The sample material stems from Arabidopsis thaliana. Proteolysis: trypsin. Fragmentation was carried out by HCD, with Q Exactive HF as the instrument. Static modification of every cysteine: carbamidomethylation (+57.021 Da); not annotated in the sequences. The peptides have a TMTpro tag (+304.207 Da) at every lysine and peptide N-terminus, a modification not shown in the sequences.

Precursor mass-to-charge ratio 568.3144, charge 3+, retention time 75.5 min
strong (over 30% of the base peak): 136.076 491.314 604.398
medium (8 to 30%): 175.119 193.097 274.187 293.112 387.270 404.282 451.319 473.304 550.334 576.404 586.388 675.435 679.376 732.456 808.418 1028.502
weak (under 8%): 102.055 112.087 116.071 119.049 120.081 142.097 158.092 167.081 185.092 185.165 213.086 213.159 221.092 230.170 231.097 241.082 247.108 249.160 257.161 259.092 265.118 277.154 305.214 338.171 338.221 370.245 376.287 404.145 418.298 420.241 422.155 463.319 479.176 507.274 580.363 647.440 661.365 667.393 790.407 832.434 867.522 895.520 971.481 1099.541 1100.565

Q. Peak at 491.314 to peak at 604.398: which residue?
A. The interval measures 113.084 and matches leucine or isoleucine (L/I), residue mass 113.084.

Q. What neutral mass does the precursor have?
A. Using (m/z − 1.00728) × 3, the mass is 1701.921 Da.

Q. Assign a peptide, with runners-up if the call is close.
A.
* VSLAGYEEYIVR, very strong

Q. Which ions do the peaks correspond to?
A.
102.055  imm E
112.087  imm R-NH3
136.076  imm Y
158.092  y1-NH3+
175.119  y1+
185.165  internal IV-CO
193.097  internal GY-CO
213.159  internal IV
221.092  internal GY
231.097  internal EE-CO
241.082  internal EE-H2O
249.160  internal YI-CO
257.161  y2-NH3+
259.092  internal EE
265.118  internal YE-CO
274.187  y2+
277.154  internal YI
293.112  internal YE
305.214  intact tag
370.245  y3-NH3+
376.287  a1+
387.270  y3+
404.145  internal YEE-H2O
404.282  b1+
422.155  internal YEE
463.319  a2+
473.304  b2-H2O+
479.176  internal GYEE
491.314  b2+
550.334  y4+
576.404  a3+
586.388  b3-H2O+
604.398  b3+
647.440  a4+
661.365  y5-H2O+
675.435  b4+
679.376  y5+
732.456  b5+
790.407  y6-H2O+
808.418  y6+
867.522  a6+
895.520  b6+
971.481  y7+
1028.502  y8+
1099.541  y9+